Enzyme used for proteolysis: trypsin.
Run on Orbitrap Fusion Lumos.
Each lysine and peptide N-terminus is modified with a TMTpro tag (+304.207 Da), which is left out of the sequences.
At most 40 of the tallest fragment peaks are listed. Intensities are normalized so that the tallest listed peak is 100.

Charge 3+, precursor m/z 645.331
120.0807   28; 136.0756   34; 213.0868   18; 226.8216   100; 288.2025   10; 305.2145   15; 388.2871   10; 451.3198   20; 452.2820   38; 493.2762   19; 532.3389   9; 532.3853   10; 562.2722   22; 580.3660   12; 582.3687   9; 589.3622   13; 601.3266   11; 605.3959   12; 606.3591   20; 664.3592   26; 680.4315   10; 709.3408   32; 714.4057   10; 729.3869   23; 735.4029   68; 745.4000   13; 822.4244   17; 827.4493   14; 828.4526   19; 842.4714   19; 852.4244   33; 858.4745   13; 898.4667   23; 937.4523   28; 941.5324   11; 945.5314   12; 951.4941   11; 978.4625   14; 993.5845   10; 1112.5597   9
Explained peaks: 562.2722 is y4, 709.3408 is y5 +F, 822.4244 is y6 +I, 937.4523 is y7 +D, 493.2762 is b2 +MG, 606.3591 is b3 +L, 735.4029 is b4 +E, 898.4667 is b5 +Y, 1112.5597 is b7 +VD, 120.0807 is immonium F, 136.0756 is immonium Y, 305.2145 is whole tag
Suggested sequence: MGLEYVDIFYSHR
Assignment confidence: confident, 99%
Competing matches: none
Cleavages seen: 8 of 12; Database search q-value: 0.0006; Measured neutral mass: 1932.971 Da; Stretches of unproven order: M1-G2, Y10-R13